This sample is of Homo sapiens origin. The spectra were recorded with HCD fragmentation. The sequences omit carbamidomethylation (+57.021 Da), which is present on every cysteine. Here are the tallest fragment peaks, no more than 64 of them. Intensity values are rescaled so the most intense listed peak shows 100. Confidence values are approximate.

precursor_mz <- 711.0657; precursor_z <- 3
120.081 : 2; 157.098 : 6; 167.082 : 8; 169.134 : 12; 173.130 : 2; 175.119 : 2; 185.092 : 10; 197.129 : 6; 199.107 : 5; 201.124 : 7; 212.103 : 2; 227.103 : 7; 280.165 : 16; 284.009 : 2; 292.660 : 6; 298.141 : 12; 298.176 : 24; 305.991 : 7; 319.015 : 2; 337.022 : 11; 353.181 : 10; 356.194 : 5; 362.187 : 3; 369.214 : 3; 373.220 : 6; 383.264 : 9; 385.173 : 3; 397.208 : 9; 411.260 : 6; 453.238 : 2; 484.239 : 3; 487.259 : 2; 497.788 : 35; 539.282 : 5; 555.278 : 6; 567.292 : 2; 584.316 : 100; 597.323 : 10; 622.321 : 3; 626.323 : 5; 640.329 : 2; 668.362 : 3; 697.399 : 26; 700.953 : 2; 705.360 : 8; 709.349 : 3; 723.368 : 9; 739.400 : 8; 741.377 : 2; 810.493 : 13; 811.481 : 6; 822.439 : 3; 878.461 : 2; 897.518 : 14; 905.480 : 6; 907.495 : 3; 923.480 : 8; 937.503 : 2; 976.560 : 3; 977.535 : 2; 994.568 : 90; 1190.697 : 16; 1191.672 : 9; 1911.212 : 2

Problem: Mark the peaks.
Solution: 157.10 -> int SP-28 | 167.08 -> int SP-18 | 169.13 -> int PV-28 | 173.13 -> a2 | 175.12 -> y1 | 185.09 -> int SP | 197.13 -> int PV | 199.11 -> int TP | 201.12 -> b2 | 212.10 -> int PN | 227.10 -> int PE | 280.17 -> b3-18 | 292.66 -> y5^2 | 298.14 -> int PEA | 298.18 -> b3 | 356.19 -> y3-17 | 373.22 -> y3 | 385.17 -> int SPEA | 397.21 -> int PEAV | 411.26 -> int PSLL | 487.26 -> y4 | 497.79 -> y9^2 | 539.28 -> int PEAVAA | 567.29 -> y5-17 | 584.32 -> y5 | 597.32 -> b6 | 668.36 -> b7 | 697.40 -> y6 | 739.40 -> b8 | 822.44 -> b9-18 | 897.52 -> y8 | 923.48 -> b10-18 | 976.56 -> y9-18 | 977.54 -> y9-17 | 994.57 -> y9 | 1190.70 -> y11

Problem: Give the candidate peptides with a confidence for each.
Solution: LSPEAVAATTPVPSLLPNPTR
Match confidence: secure

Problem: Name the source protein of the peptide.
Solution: Tumor necrosis factor receptor superfamily member 19L (RELT, Q969Z4), residues 308 to 328.

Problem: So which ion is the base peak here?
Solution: m/z 584.316 corresponds to y5, i.e. the last 5 residues (PNPTR), charge 1+.

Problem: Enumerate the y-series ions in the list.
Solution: y1, y3, y4, y5, y6, y8, y9 and y11.